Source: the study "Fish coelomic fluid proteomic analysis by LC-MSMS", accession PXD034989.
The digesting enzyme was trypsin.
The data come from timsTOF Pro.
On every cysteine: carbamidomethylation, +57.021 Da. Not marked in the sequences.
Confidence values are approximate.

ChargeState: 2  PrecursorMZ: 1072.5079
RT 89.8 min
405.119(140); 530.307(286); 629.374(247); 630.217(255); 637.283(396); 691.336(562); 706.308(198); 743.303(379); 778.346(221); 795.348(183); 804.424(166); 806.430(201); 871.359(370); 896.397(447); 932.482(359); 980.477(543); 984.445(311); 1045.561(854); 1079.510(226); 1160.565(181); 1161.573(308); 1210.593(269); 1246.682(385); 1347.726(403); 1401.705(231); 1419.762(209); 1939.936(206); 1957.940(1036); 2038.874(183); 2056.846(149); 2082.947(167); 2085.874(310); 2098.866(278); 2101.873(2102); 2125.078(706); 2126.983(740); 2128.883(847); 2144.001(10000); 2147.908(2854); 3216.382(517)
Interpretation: ADPEGCIQLCLEEVANGLR
How sure: probable, 90%
Other possibilities: none found
Calculated monoisotopic mass: 2143.0038 Da
Share of listed intensity explained: 48%
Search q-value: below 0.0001
Neutral mass: 2143.001 Da
Peak annotations: 530.307 (y5), 629.374 (y6), 630.217 (b6), 743.303 (b7), 871.359 (b8), 984.445 (b9), 1160.565 (y10), 1401.705 (y12), 1939.936 (y17-H2O), 1957.940 (y17), 2144.001 (precursor)
Apparently also in the isolation window: GSVTEYSATSILQISAEAWK (2+, m/z 1071.04): 637.283 (b6), 691.336 (y6), 795.348 (b8), 804.424 (y7), 896.397 (b9), 932.482 (y8), 1045.561 (y9)